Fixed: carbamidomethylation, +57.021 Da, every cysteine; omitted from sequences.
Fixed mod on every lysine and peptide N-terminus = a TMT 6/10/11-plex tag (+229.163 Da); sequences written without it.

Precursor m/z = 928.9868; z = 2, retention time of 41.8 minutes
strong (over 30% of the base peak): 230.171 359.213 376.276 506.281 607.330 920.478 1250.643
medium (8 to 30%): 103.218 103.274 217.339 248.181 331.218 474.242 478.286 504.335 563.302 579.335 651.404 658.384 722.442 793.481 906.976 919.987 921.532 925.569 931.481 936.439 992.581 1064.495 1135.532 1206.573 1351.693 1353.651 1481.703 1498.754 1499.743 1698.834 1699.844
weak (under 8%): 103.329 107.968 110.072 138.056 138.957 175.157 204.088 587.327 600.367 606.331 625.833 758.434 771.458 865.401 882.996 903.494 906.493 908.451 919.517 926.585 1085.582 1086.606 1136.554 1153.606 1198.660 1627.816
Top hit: not identified
Observed mass: 1855.959 Da

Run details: Sample organism: Rattus norvegicus. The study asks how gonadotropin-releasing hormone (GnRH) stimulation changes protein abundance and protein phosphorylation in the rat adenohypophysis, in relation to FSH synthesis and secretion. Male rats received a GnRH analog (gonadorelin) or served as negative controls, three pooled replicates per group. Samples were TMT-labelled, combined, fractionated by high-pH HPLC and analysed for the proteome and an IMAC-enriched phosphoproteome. Sample details: material: adenohypophysis; multiplexed conditions: negative control and GnRH (gonadorelin) treated. The digesting enzyme was trypsin. Instrument: Q Exactive HF; fragmentation: HCD.